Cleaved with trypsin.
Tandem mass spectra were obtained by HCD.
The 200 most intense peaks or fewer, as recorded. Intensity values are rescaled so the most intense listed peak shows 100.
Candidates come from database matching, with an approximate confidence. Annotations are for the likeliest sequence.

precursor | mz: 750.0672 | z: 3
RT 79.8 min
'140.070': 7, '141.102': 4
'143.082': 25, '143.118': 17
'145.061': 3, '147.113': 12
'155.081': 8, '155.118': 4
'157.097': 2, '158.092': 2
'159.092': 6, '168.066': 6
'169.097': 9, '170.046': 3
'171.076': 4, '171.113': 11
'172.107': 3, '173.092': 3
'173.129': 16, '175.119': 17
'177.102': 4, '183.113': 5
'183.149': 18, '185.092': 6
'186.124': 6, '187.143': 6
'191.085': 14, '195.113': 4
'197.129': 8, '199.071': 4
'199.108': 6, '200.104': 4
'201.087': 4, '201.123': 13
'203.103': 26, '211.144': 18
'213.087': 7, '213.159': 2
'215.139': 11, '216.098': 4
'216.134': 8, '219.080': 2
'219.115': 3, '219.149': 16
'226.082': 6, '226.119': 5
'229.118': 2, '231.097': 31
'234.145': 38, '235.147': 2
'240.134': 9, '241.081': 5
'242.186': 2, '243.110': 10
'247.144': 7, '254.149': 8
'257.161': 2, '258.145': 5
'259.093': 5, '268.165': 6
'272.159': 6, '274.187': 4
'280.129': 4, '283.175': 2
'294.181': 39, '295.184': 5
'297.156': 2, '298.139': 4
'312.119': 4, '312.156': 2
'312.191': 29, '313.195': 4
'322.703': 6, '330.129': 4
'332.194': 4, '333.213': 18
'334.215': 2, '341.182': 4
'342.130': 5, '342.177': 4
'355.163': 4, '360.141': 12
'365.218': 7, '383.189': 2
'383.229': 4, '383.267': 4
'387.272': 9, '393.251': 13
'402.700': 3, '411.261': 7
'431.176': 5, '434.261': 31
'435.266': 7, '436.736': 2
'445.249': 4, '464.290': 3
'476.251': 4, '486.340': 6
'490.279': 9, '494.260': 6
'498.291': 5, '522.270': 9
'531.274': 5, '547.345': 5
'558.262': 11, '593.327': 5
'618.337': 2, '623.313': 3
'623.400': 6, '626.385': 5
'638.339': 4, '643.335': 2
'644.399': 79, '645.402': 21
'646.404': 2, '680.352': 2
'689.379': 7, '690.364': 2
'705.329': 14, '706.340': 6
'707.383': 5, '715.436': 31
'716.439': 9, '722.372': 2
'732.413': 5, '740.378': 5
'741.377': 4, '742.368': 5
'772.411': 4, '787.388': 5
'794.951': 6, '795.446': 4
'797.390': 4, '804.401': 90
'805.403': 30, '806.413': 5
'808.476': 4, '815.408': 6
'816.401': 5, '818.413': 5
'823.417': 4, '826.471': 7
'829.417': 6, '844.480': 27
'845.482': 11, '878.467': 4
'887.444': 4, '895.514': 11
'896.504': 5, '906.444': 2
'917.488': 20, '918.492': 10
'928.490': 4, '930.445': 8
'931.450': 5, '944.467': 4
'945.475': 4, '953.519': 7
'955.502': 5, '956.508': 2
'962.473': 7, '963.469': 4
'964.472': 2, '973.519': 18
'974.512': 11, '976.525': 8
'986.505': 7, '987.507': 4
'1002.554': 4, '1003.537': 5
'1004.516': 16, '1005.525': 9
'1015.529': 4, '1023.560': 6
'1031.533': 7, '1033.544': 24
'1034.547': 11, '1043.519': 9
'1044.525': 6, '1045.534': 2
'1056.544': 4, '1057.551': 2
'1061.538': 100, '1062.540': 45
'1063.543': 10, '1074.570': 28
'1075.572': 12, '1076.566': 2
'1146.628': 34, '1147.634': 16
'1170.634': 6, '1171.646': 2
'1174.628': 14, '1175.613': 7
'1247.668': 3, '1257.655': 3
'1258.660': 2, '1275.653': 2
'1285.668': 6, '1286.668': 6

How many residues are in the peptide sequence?
Residue count: 21.

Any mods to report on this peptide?
No, there is none to report.

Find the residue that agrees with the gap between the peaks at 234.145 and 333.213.
The gap comes to 99.068. The residue that fits is valine (V), residue mass 99.068.

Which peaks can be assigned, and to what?
| m/z | ion |
|---|---|
| 147.113 | y1 +K |
| 234.145 | y2 +S |
| 333.213 | y3 +V |
| 434.261 | y4 +T |
| 547.345 | y5 +L |
| 644.399 | y6 +P |
| 322.703 | y6++ |
| 715.436 | y7 +A |
| 844.480 | y8 +E |
| 973.519 | y9 +E |
| 1074.570 | y10 +T |
| 247.144 | b2 +VF |
| 490.279 | b4 +SR |
| 618.337 | b5 +Q |
| 689.379 | b6 +A |
| 804.401 | b7 +D |
| 402.700 | b7++ |
| 917.488 | b8 +L |
| 1004.516 | b9 +S |
| 1061.538 | b10 +G |
| 531.274 | b10++ |
| 1174.628 | b11 +I |
| 638.339 | b12++ +T |
| 216.134 | y2-H2O |
| 626.385 | y6-H2O |
| 826.471 | y8-H2O |
| 955.502 | y9-H2O |
| 1170.634 | y11-NH3 |
| 986.505 | b9-H2O |
| 1043.519 | b10-H2O |
| 522.270 | b10-H2O++ |
| 1257.655 | b12-H2O |
| 219.149 | a2 |
| 976.525 | a9 |
| 1033.544 | a10 |
| 1146.628 | a11 |
| 141.102 | internal AP-CO |
| 143.118 | internal GI-CO |
| 145.061 | internal SG |
| 169.097 | internal AP |
| 171.113 | internal GI |
| 172.107 | internal QA-CO |
| 173.092 | internal EA-CO |
| 173.129 | internal LS-CO |
| 183.113 | internal LS-H2O |
| 183.149 | internal PL-CO |
| 187.143 | internal IT-CO |
| 197.129 | internal IT-H2O |
| 200.104 | internal QA |
| 201.087 | internal EA |
| 201.123 | internal LS |
| 203.103 | internal TE-CO |
| 211.144 | internal PL |
| 213.087 | internal TE-H2O |
| 215.139 | internal IT |
| 229.118 | internal DL |
| 231.097 | internal TE |
| 240.134 | internal LSG-H2O |
| 241.081 | internal EE-H2O |
| 254.149 | internal GIT-H2O |
| 258.145 | internal LSG |
| 259.093 | internal EE |
| 272.159 | internal GIT |
| 280.129 | internal EAP-H2O |
| 294.181 | internal PLT-H2O |
| 298.139 | internal EAP |
| 312.119 | internal EEA-H2O |
| 312.191 | internal PLT |
| 330.129 | internal EEA |
| 342.130 | internal TEE-H2O |
| 360.141 | internal TEE |
| 383.229 | internal APLT |
| 411.261 | internal PLTV |
| 431.176 | internal TEEA |
| 498.291 | internal PLTVS |
| 235.147 | y2 isotope |
| 295.184 | internal PLT-H2O isotope |
| 313.195 | internal PLT isotope |
| 334.215 | y3 isotope |
| 435.266 | y4 isotope |
| 645.402 | y6 isotope |
| 646.404 | y6 2nd isotope |
| 716.439 | y7 isotope |
| 805.403 | b7 isotope |
| 806.413 | b7 2nd isotope |
| 845.482 | y8 isotope |
| 918.492 | b8 isotope |
| 956.508 | y9-H2O isotope |
| 987.507 | b9-H2O isotope |
| 1005.525 | b9 isotope |
| 1034.547 | a10 isotope |
| 1044.525 | b10-H2O isotope |
| 1045.534 | b10-H2O 2nd isotope |
| 1062.540 | b10 isotope |
| 1063.543 | b10 2nd isotope |
| 1075.572 | y10 isotope |
| 1076.566 | y10 2nd isotope |
| 1147.634 | a11 isotope |
| 1171.646 | y11-NH3 isotope |
| 1258.660 | b12-H2O isotope |

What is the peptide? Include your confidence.
* VFSRQADLSGITEEAPLTVSK | near certain, 99%

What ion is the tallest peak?
m/z 1061.538 represents b10, namely the first 10 residues (VFSRQADLSG), charge 1+.